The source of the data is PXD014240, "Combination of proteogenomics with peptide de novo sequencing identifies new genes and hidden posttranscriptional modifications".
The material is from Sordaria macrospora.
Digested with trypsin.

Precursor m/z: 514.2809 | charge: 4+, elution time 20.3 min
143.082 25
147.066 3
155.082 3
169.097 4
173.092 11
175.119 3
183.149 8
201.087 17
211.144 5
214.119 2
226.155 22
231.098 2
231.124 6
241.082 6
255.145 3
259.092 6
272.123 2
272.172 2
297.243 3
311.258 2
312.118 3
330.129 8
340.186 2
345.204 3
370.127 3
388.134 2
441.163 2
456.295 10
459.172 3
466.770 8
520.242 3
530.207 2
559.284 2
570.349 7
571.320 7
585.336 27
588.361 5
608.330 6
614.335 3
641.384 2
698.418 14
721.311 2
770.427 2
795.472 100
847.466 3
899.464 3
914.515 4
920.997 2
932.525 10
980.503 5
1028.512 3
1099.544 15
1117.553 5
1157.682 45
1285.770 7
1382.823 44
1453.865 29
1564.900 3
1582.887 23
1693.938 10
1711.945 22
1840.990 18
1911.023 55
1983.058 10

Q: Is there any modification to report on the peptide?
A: No modifications to list.

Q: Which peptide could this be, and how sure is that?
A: AAAEEEAPKPKHPLEALPR
Confidence: confident

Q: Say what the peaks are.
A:
143.082  b2
169.097  AP internal
173.092  AE-CO internal
175.119  y1
183.149  PL-CO internal
201.087  AE internal
211.144  PL internal
214.119  b3
226.155  PK internal
231.098  EE-CO internal
241.082  EE-H2O internal
255.145  y2-NH3
259.092  EE internal
272.123  AAE internal
272.172  y2
312.118  AEE-H2O internal
330.129  AEE internal
340.186  PLE internal
370.127  EEE-H2O internal
388.134  EEE internal
456.295  y4
459.172  AEEE internal
466.770  y8(2+)
571.320  y15(3+)
585.336  y5
588.361  PKPKH internal
614.335  y16(3+)
698.418  y6
795.472  y7
847.466  y15-H2O(2+)
914.515  y8-H2O
920.997  y16(2+)
932.525  y8
1157.682  y10
1285.770  y11
1382.823  y12
1453.865  y13
1564.900  y14-H2O
1582.887  y14
1693.938  y15-H2O
1711.945  y15
1840.990  y16
1983.058  y18